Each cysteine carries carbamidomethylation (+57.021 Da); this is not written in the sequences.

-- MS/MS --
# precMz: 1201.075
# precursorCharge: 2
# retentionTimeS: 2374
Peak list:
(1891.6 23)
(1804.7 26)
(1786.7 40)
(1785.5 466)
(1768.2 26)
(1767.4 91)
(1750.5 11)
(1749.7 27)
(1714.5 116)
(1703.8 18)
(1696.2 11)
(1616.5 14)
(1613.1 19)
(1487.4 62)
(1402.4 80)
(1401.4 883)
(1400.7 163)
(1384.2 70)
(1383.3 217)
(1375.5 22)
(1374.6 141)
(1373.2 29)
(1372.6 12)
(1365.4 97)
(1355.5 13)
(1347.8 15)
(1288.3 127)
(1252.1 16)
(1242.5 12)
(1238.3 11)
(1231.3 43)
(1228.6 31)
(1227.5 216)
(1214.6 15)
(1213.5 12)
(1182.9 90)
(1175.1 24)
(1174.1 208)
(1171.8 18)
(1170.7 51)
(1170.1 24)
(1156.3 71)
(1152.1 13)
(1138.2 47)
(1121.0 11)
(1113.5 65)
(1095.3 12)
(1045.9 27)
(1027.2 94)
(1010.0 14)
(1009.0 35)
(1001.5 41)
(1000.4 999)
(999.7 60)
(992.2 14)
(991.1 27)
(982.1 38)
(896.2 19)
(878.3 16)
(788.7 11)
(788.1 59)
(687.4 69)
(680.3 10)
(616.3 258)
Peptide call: FYQASTSELFGGLPDTAPQSER [0.99]
Mods: none
Bond coverage: 12 of 21
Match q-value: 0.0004
Organism: Trichococcus patagoniensis
Order not shown by the fragments: F1-Y2, Q3-A4, T6-E8, P14-D15, P18-R22
Ions assigned: y5 (616.3) | y7 (788.1) | y9 (1000.4) | y9 13C (1001.5) | b9 (1027.2) | y20++ (1045.9) | y10 (1113.5) | b10-H2O (1156.3) | b10 (1174.1) | b10 13C (1175.1) | y12 (1227.5) | y12 13C (1228.6) | b11 (1231.3) | b12 (1288.3) | y13 (1374.6) | y13 13C (1375.5) | b13-H2O (1383.3) | b13-H2O 13C (1384.2) | b13 (1401.4) | b13 13C (1402.4) | y14 (1487.4) | b16 (1714.5) | b17-H2O (1767.4) | b17-H2O 13C (1768.2) | b17 (1785.5) | y17 (1804.7) | y18 (1891.6)

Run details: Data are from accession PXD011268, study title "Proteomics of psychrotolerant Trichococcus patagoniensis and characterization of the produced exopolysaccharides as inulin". Source species: Trichococcus patagoniensis. Sample details: strain: DSM 18806T; material: cells; treatment: growth at 30 °C; extract: French press lysate, in-gel tryptic digest; fraction: gel slice b. Enzyme used for proteolysis: trypsin. MS2 spectra: CID, acquired on LTQ Orbitrap. Low-resolution MS/MS; allow 0.5 m/z on fragment masses.